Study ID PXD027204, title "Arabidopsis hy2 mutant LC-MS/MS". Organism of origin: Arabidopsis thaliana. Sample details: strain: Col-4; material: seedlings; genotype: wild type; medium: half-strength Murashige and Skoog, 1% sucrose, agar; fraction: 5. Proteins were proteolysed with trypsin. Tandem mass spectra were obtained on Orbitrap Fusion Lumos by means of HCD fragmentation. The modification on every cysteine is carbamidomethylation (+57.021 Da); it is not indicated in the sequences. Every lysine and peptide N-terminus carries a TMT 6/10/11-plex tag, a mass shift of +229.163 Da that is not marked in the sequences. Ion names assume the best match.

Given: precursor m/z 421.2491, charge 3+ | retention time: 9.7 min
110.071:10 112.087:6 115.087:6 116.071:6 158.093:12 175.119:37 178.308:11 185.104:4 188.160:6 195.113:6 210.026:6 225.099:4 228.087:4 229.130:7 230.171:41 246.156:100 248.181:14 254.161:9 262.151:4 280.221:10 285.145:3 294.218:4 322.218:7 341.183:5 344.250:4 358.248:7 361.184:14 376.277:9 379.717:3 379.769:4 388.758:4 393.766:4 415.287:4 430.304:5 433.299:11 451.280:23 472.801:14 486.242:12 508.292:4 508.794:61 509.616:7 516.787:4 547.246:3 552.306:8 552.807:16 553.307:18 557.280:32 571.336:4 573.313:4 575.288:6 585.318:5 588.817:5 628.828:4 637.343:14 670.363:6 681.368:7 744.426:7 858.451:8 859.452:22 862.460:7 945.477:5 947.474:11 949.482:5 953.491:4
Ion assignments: 175.119 y1 +R; 246.156 y2 +A; 361.184 y3 +D; 547.246 y5 +AD; 294.218 b1(2+) +K; 358.248 b2(2+) +Q; 393.766 b3(2+) +A; 451.280 b4(2+) +D; 508.794 b5(2+) +D; 158.093 y1-NH3; 229.130 y2-NH3; 112.087 imm R-NH3; 230.171 tag ion
Call: KQADDAR
Probability: 0.99
Alternatives: none close
Modifications: only the fixed ones
Formula: C47[13C]8H94N14[15N]2O17
Monoisotopic mass: 1260.7192 Da
Matched intensity: 45%
Backbone bonds with an ion: 6 of 6
Measured neutral mass: 1260.725 Da